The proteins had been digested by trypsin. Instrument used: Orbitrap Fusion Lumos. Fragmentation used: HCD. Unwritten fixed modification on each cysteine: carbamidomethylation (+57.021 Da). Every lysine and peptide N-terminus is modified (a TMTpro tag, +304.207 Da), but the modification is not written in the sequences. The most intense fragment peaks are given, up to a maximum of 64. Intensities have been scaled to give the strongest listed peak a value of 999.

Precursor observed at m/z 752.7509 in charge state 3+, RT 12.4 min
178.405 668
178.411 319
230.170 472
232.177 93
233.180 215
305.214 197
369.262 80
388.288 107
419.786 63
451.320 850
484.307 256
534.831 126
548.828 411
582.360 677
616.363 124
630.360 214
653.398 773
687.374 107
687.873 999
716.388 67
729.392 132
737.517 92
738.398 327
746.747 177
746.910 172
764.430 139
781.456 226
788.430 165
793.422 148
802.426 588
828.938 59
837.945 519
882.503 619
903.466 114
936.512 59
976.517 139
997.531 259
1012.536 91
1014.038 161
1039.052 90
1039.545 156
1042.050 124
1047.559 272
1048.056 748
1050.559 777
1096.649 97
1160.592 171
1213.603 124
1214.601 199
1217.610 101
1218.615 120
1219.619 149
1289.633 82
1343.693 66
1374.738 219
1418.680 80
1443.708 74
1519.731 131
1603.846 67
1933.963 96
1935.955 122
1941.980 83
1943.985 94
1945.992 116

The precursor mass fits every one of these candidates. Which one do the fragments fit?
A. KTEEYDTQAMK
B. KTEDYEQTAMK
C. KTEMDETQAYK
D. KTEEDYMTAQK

Pick A, KTEEYDTQAMK.

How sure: very high
Annotated peaks:
b6(2+)	687.87
y1	451.32
y3	653.40
y2	582.36
y5	882.50
b8(2+)	802.43
b9(2+)	837.95
b4(2+)	548.83
b7(2+)	738.40
y6	997.53
b3(2+)	484.31
y4	781.46
b6	1374.74
b5(2+)	630.36
cleaved tag	305.21
precursor-H2O(3+)	746.75
y7	1160.59
b8-H2O(2+)	793.42
y4-NH3	764.43
b7-H2O(2+)	729.39
y10	1519.73
b10(2+)	903.47
b4	1096.65
b1	737.52
y8	1289.63
b1(2+)	369.26
y9	1418.68
b8	1603.85
b2(2+)	419.79
b9-H2O(2+)	828.94